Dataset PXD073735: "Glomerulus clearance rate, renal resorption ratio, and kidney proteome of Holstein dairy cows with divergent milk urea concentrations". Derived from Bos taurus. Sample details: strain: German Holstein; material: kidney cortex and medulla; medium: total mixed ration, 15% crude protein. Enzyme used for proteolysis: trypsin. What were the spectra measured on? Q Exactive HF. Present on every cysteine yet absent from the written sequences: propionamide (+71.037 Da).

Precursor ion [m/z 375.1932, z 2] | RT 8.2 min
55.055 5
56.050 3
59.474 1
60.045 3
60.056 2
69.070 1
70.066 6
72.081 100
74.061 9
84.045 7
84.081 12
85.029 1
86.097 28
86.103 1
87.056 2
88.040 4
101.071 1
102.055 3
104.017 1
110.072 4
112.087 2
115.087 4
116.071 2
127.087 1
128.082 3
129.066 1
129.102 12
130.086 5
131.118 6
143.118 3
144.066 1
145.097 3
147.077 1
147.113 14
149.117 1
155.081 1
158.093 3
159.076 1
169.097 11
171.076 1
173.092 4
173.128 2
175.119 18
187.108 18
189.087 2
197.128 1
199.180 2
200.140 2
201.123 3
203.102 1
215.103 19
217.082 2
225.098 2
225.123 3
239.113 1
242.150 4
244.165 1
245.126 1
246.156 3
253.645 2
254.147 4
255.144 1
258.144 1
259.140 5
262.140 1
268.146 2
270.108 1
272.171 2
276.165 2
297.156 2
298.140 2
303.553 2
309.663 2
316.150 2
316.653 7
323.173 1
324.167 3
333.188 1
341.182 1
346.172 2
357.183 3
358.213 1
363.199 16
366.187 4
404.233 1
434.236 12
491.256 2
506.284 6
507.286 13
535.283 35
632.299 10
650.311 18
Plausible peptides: {"VDTASTR": 0.99}
Modifications: none
Chemical formula: C29H52N10O13
Error: +0.4 ppm
Intensity explained: 59%
Bonds covered: 6 of 6
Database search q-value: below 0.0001
Source protein: 2-hydroxyacyl-CoA lyase 2 (ILVBL, A6QQT9)
Protein's organism: Bos taurus
What each peak is: immonium V = 72.081; y(5) = 535.283; b(2) = 215.103; y(1) = 175.119; y(6) = 650.311; a(2) = 187.108; y(3) = 363.199; y(4) = 434.236; y(6)-H2O = 632.299; immonium T = 74.061; y(6)-H2O++ = 316.653; y(2)-NH3 = 259.140; precursor-H2O++ = 366.187; immonium D = 88.040; internal TA = 173.092; immonium S = 60.045; internal TA-CO = 145.097; y(1)-NH3 = 158.093; y(2) = 276.165; internal DT = 217.082; immonium R-NH3 = 112.087; b(3)-H2O = 298.140; internal ST = 189.087; y(3)-NH3 = 346.172; b(3) = 316.150; y(5)++ = 268.146; internal AS = 159.076; internal ST-H2O = 171.076; internal TA-H2O = 155.081